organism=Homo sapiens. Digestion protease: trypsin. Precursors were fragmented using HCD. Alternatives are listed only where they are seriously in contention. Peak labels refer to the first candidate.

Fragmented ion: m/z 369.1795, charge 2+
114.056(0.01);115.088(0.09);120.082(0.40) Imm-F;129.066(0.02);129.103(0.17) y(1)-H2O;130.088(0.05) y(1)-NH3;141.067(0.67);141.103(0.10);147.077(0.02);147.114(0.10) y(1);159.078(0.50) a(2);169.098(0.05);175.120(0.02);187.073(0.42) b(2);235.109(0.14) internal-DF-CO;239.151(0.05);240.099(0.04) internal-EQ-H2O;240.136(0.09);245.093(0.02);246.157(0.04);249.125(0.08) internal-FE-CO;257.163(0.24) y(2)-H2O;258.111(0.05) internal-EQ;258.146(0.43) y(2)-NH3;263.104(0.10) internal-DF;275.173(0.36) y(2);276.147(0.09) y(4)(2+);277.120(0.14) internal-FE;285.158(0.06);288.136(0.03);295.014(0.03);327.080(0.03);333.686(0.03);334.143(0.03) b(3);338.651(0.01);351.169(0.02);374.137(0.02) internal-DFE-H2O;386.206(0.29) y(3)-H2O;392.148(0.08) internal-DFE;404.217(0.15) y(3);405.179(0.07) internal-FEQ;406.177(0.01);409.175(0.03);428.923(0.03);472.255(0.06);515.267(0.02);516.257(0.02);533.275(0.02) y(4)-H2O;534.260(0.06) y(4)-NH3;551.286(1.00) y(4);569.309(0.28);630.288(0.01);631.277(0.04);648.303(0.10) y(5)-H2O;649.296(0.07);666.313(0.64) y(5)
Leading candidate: ADFEQK 0.99
Modified residues: none | Monoisotopic mass: 736.3392 Da | Mass error: +7.1 ppm | Observed mass: 736.344 Da | Stretches of unproven order: none